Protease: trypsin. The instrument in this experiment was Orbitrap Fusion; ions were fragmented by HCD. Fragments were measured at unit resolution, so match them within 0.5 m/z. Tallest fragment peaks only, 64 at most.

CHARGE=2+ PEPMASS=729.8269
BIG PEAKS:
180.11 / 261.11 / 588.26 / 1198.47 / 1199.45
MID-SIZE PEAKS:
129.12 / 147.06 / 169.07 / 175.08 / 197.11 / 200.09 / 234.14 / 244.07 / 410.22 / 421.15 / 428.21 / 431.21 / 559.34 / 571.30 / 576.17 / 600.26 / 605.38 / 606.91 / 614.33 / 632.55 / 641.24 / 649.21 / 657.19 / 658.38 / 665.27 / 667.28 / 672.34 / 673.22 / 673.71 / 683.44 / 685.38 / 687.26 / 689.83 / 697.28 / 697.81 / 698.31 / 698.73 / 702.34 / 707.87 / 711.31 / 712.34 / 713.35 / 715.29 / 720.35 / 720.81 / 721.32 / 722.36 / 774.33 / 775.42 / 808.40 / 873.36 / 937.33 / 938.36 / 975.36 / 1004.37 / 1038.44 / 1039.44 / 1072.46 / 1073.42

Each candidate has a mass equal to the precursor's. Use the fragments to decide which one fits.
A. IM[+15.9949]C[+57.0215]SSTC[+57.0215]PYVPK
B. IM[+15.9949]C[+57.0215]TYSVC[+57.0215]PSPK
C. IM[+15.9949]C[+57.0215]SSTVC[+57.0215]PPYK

B (IM[+15.9949]C[+57.0215]TYSVC[+57.0215]PSPK). Matched fragment ions of the b and y series: 8 for A, 14 for B and 7 for C.

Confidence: secure, 99%
Peak labels:
129.12,y1-H2O
147.06,y1
244.07,y2
261.11,b2
410.22,y4-H2O
421.15,b3
428.21,y4
588.26,y5
657.19,a5
667.28,b5-H2O
673.22,y11++
687.26,y6
720.81,parent-H2O++
774.33,y7
775.42,y7 isotope
937.33,y8
938.36,y8 isotope
1038.44,y9
1039.44,y9 isotope
1198.47,y10
1199.45,y10 isotope